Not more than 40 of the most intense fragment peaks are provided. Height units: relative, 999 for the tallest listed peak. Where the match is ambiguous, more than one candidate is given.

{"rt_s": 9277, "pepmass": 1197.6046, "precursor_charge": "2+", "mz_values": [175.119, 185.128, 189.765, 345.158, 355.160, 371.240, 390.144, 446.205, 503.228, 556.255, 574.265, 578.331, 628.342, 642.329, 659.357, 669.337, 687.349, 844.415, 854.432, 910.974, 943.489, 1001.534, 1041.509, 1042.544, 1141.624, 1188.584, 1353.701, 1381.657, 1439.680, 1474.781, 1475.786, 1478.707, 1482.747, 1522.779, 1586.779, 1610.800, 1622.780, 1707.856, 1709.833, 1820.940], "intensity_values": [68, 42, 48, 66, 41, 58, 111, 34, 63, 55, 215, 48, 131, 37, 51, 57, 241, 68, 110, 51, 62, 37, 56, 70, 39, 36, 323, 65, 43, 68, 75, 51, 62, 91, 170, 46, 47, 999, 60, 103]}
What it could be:
1. AIC(cam)TQLPQEPDVVVTDGAEPVR (very strong, 99%)
Elemental formula: C102H168N28O36S | Mass error: +2.1 ppm | Share of listed intensity explained: 79% | Bonds covered: 15 of 21 | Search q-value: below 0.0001 | Neutral mass: 2393.195 Da | Order not fixed by the main ion series: A1-I2, P10-D11, T15-D16, G17-E19, P20-V21
What each peak is:
175.119 → y1
371.240 → y3
628.342 → y6
844.415 → y8
943.489 → y9
1042.544 → y10
1141.624 → y11
1353.701 → y13
1482.747 → y14
1610.800 → y15
1707.856 → y16
854.432 → y16²⁺
1820.940 → y17
910.974 → y17²⁺
185.128 → b2
345.158 → b3
446.205 → b4
574.265 → b5
687.349 → b6
1041.509 → b9
556.255 → b5-H2O
669.337 → b6-H2O
659.357 → a6
355.160 → internal PQE
390.144 → internal C(cam)TQ
503.228 → internal IC(cam)TQ

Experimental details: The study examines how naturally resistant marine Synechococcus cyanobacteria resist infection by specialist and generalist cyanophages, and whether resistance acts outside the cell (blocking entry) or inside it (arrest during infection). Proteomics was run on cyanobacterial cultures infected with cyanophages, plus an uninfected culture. The enzyme used for digestion was trypsin. The fragmentation method was HCD, and the measurements were made on Q Exactive.